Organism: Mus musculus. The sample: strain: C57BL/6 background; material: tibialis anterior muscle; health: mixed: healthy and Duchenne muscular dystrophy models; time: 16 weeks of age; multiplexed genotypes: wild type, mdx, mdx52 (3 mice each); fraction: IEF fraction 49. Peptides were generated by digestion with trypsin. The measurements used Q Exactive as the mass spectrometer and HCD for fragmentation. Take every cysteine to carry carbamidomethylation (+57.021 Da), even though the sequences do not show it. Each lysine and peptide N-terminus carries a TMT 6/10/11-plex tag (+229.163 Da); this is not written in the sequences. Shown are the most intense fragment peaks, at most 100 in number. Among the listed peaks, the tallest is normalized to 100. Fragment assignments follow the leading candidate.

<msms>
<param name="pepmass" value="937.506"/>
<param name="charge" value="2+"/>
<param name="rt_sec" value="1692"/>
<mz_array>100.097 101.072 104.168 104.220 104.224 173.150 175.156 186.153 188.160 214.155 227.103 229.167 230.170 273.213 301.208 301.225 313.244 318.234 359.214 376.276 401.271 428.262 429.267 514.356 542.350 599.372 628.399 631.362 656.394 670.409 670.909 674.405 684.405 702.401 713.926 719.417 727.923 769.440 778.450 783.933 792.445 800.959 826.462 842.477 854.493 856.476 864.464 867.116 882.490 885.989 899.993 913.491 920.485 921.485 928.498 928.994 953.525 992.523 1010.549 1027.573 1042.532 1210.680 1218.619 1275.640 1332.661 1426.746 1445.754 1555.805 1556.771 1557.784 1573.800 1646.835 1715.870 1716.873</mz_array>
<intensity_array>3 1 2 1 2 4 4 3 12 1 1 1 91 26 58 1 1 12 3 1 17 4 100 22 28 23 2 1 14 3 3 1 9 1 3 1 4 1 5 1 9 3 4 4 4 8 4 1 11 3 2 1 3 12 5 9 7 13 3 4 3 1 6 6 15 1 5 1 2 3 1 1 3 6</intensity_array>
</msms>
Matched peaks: 429.267 [b2], 230.170 [cleaved tag], 301.208 [b1], 542.350 [b3], 273.213 [a1], 599.372 [b4], 514.356 [a3], 401.271 [a2], 1332.661 [y12], 656.394 [b5], 992.523 [y8], 921.485 [y7], 882.490 [b7], 684.405 [b10 2+], 928.994 [precursor-NH3 2+], 792.445 [b12 2+], 856.476 [b13 2+], 953.525 [b8], 1218.619 [y10], 1275.640 [y11], 1445.754 [y13], 928.498 [precursor-H2O 2+], 864.464 [y6], 854.493 [a7], 727.923 [b11 2+], 1557.784 [y14-NH3 13C], 1010.549 [b9], 628.399 [a5], 1556.771 [y14-NH3], 899.993 [b14 2+], 702.401 [internal-KSEQ], 719.417 [b11-NH3 2+], 227.103 [internal-PE], 631.362 [internal-GKSE], 1573.800 [y14], 101.072 [Imm-Q], 1555.805 [y14-H2O], 783.933 [b12-NH3 2+]
Interpretation: AQIGGPEAGKSEQSG
P(correct): 0.99
Close rivals: -
PTMs: only the fixed ones; Molecular formula: C73[13C]8H134N20[15N]2O28; Monoisotopic mass: 1872.9947 Da; Explained intensity: 83%; Cleavages seen: 13 of 14; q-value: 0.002; From protein: Heat shock protein beta-1 (Hspb1, P14602); Protein's organism: Mus musculus; Measured neutral mass: 1872.997 Da; Peptide ends: one end was not made by the enzyme